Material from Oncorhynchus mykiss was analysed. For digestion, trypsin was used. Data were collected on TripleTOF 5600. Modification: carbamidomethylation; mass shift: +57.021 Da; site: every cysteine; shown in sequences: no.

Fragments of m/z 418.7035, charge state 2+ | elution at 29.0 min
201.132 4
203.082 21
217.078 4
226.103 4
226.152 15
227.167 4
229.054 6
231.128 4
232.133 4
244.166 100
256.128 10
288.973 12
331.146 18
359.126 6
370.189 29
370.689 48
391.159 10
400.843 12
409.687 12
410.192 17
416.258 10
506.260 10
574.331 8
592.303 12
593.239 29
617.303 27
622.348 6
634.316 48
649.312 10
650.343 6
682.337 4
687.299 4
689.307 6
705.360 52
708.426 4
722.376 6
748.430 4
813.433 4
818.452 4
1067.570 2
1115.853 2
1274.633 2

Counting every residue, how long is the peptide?
It has 7 residues.

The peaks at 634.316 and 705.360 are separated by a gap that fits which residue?
It works out to 71.044, which fits alanine (A) (residue mass 71.037).

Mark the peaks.
203.082 is b2 | 244.166 is y2 | 331.146 is b3 | 391.159 is int(QFD) | 410.192 is precursor-NH3 2+ | 506.260 is y4 | 593.239 is b5 | 617.303 is y5-NH3 | 634.316 is y5 | 705.360 is y6

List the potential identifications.
MAQFDPK
Chance of being right: 95%
Other candidates: nothing close

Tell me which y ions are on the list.
y2, y4, y5 and y6.

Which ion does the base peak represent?
The peak at m/z 244.166 is assigned to y2, which represents the last 2 residues (PK), charge 1+.

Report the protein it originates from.
Eukaryotic translation elongation factor 1 gamma (LOC110489228, A0A8K9UWS1), residues 242 to 248 (shared; other genes: 3).